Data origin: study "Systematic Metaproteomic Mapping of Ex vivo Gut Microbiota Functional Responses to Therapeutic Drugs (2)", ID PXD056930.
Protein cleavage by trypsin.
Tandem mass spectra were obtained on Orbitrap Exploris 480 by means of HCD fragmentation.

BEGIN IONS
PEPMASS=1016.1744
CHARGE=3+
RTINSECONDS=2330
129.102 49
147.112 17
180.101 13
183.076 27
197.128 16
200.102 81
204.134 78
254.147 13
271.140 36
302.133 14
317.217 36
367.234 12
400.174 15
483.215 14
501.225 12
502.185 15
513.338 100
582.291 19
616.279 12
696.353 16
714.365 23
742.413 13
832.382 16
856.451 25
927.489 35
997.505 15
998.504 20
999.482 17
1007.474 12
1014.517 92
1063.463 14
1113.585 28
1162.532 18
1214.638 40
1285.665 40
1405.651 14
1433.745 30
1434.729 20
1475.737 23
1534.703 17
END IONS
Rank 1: AQAETVGDNYDKIEQVATVSANNDPVIGK
Certainty: almost certain
Modifications: none
Elemental formula: C129H208N36O49
Precursor mass error: +4.0 ppm
Backbone bonds with an ion: 16 of 28
Matched peaks:
- y1, 147.11
- y2, 204.13
- y3, 317.22
- y5, 513.34
- y7, 742.41
- y8, 856.45
- y9, 927.49
- y10, 1014.52
- y11, 1113.59
- y12, 1214.64
- y13, 1285.67
- b2, 200.10
- b3, 271.14
- b5, 501.23
- b13, 1405.65
- b14, 1534.70
- y1-H2O, 129.10
- b2-NH3, 183.08
- b5-H2O, 483.22
- b6-H2O, 582.29
- internal-PV, 197.13
- internal-AET, 302.13
- internal-PVIG, 367.23